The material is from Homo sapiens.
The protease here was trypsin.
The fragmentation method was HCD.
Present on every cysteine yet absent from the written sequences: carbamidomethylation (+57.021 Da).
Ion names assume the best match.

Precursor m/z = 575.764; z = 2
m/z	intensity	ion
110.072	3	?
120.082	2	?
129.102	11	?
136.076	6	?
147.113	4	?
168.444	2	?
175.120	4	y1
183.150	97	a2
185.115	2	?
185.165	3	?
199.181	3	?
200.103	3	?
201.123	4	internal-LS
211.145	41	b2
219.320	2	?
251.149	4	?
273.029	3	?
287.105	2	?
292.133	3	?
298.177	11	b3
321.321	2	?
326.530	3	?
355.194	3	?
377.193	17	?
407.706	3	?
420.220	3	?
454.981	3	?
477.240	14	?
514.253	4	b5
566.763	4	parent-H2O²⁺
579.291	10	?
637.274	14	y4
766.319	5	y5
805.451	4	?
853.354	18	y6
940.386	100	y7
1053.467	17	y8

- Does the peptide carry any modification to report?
  Yes, specifically oxidation on M6.

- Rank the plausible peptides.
  PLSSEM[+15.9949]EWR
Posterior probability: 95%

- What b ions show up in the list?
  b2, b3 and b5.